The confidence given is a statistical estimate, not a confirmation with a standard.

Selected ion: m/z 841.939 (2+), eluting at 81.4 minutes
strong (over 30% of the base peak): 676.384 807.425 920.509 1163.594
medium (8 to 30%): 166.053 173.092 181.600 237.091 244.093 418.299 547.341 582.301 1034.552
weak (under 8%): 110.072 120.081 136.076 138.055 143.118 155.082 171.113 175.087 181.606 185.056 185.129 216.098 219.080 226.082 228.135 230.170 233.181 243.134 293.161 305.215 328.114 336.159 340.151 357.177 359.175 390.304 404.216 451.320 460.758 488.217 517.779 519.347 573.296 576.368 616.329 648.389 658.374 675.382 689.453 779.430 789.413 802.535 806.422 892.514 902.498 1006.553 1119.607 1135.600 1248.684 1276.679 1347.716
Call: [+304.2071]-LEEMINELAVAM[+15.9949] (secure, 99%)
Share of listed intensity explained: 84%
Cleavages seen: 11 of 11
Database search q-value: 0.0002
Protein's organism: Mus musculus
Observed mass: 1681.863 Da
Fragment assignments:
- internal AV-CO, 143.118
- y1, 166.053
- internal AV, 171.113
- y2-CH4SO, 173.092
- internal LA, 185.129
- internal NE-CO, 216.098
- y2-H2O, 219.080
- internal NE-H2O, 226.082
- internal IN, 228.135
- y2, 237.091
- internal EL, 243.134
- internal NE, 244.093
- whole tag, 305.215
- y3, 336.159
- internal INE, 357.177
- internal MIN, 359.175
- a1, 390.304
- b1, 418.299
- internal EMIN, 488.217
- a2, 519.347
- b2, 547.341
- a3, 648.389
- b3-H2O, 658.374
- b3, 676.384
- a4, 779.430
- b4-H2O, 789.413
- b4, 807.425
- a5, 892.514
- b5-H2O, 902.498
- b5, 920.509
- a6, 1006.553
- b6, 1034.552
- a7, 1135.600
- b7, 1163.594
- a8, 1248.684
- b8, 1276.679
- b9, 1347.716

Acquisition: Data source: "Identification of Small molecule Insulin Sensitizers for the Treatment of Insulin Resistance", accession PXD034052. The sample derives from Mus musculus. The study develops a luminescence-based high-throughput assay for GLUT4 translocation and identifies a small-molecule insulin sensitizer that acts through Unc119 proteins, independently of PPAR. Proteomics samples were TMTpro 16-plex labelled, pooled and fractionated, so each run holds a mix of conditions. Experimental condition: multiplex: pooled TMTpro-16plex channels of mixed experimental conditions. Enzyme used for proteolysis: trypsin. Acquisition: HCD on Orbitrap Eclipse.